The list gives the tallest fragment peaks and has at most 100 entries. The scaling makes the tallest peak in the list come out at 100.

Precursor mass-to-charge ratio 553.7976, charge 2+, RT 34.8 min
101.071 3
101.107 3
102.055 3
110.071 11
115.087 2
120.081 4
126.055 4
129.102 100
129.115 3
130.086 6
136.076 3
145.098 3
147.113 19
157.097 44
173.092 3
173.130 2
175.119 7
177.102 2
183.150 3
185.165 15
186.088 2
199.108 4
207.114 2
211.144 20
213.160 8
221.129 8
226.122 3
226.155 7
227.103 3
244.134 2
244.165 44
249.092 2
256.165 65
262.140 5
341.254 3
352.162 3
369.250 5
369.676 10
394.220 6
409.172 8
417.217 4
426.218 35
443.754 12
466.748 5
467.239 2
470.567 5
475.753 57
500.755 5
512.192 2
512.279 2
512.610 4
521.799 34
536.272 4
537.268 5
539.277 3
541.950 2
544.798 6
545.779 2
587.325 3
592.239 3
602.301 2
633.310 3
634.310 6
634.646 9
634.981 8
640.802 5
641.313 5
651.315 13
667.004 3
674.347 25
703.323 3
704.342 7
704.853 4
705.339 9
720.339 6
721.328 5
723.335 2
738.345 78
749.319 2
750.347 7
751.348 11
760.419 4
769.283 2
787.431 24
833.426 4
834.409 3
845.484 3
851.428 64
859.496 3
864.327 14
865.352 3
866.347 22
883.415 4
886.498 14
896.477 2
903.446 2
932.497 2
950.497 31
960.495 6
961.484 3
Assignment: GVVLSNKM[+15.9949]DK
How sure: 99%
Alternatives: -
Mods: oxidation on M8; Molecular formula: C46H83N13O16S; Calculated monoisotopic mass: 1105.5801 Da; Matched intensity: 66%; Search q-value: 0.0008; Protein: Small ribosomal subunit protein uS17 (rpsQ, A0A3E4NMX8); Protein positions: 16-25; Cleavage: one end was not made by the enzyme; Stretches of unproven order: G1-V2
What each peak is:
101.107 → K immonium
129.102 → a2
130.086 → y1-NH3
147.113 → y1
157.097 → b2
185.165 → int VL-CO
213.160 → int VL
256.165 → b3
262.140 → y2
341.254 → a4
369.250 → b4
369.676 → y6++
394.220 → y7-CH4SO++
409.172 → y3
417.217 → y7-H2O++
426.218 → y7++
443.754 → y8-CH4SO++
466.748 → y8-H2O++
467.239 → y8-NH3++
475.753 → y8++
521.799 → prec-CH4SO++
537.268 → y4
651.315 → y5
674.347 → y6-CH4SO
720.339 → y6-H2O
738.345 → y6
787.431 → y7-CH4SO
833.426 → y7-H2O
834.409 → y7-NH3
851.428 → y7
886.498 → y8-CH4SO
950.497 → y8

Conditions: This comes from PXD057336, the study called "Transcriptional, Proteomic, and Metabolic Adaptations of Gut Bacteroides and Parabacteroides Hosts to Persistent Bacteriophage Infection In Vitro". The digestion used trypsin. Instrument: Orbitrap Exploris 480 (fragmentation by HCD).